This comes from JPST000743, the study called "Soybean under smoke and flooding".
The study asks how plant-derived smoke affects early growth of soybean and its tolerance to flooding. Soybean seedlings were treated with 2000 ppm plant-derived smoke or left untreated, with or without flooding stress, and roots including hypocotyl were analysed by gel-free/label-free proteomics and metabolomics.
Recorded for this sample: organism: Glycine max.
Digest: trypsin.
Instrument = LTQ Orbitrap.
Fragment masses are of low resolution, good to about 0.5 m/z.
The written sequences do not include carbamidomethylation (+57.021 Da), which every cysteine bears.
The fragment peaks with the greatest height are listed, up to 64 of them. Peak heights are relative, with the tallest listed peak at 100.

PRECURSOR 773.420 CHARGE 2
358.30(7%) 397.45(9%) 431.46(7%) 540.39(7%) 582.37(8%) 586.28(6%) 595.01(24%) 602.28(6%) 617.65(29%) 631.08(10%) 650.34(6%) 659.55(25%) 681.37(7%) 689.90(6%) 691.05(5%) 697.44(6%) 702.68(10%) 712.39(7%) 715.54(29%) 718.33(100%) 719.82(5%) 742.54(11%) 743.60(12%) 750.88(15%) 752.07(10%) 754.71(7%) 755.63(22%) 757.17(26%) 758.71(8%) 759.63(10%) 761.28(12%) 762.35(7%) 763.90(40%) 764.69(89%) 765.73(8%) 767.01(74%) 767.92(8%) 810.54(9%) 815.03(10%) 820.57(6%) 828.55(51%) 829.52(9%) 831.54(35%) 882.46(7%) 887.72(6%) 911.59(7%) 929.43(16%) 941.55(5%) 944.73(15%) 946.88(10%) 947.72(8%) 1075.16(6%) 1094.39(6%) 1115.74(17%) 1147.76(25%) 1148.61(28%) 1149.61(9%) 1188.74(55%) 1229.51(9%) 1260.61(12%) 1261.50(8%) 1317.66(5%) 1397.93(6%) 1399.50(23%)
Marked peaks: y4 = 431.46 | y5 +W = 617.65 | y6 +T = 718.33 | y7 +L = 831.54 | y8 +L = 944.73 | y10 +PF = 1188.74 | y10 2+ = 595.01 | y11 +E = 1317.66 | y11 2+ = 659.55 | b3 +LDE = 358.30 | b5 +PF = 602.28 | b6 +L = 715.54 | b7 +L = 828.55 | b8 +T = 929.43 | b9 +W = 1115.74 | b10 +N = 1229.51 | b6-H2O = 697.44 | b7-H2O = 810.54 | b8-H2O = 911.59 | precursor-H2O 2+ = 764.69 | b7 iso1 = 829.52
Likeliest peptide: LDEPFLLTWNGIK, 0.99
PTMs: none; Elemental formula: C74H112N16O20; Calculated monoisotopic mass: 1544.8239 Da; Matched intensity: 51%; Backbone bonds with an ion: 8 of 12; Precursor neutral mass: 1544.825 Da